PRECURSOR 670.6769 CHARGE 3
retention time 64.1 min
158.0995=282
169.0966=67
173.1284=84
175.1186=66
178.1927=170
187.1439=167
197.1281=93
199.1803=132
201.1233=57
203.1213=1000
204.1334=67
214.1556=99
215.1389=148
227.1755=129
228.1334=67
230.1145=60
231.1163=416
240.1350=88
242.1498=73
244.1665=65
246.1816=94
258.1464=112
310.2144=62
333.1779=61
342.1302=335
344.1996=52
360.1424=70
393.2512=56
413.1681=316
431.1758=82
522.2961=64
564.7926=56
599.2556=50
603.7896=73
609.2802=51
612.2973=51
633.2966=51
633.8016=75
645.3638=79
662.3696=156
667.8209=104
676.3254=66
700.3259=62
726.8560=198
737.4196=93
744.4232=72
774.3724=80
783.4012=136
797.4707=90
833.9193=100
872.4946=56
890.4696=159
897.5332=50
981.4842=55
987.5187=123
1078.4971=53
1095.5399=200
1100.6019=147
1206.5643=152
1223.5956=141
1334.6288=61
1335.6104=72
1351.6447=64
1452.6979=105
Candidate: MVLTLTQQNDESKEFVK (near certain)
Molecular formula: C87H144N22O30S
Monoisotopic mass: 2009.0139 Da
Precursor error: -2.5 ppm
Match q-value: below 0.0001
Organism: Homo sapiens
Precursor neutral mass: 2009.009 Da
Labelled peaks: 187.1439 -> internal-LT-CO; 197.1281 -> y3++; 203.1213 -> a2; 215.1389 -> internal-LT; 230.1145 -> internal-TQ; 231.1163 -> b2; 240.1350 -> internal-KE-H2O; 246.1816 -> y2; 258.1464 -> internal-KE; 344.1996 -> b3; 393.2512 -> y3; 522.2961 -> y4; 603.7896 -> y10-NH3++; 612.2973 -> y10++; 667.8209 -> y11-NH3++; 676.3254 -> y11++; 726.8560 -> y12++; 737.4196 -> y6; 783.4012 -> y13++; 833.9193 -> y14++; 890.4696 -> y15++; 981.4842 -> y8; 1078.4971 -> y9-NH3; 1095.5399 -> y9; 1206.5643 -> y10-NH3; 1223.5956 -> y10; 1334.6288 -> y11-NH3; 1351.6447 -> y11; 1452.6979 -> y12

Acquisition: The sample under study is from Homo sapiens. Experimental condition: material: retinal pigment epithelium, organelle-enriched fraction; clinical group: early AMD (Minnesota Grading System stage 2). Cleaved with trypsin. Instrument | Orbitrap Fusion Lumos.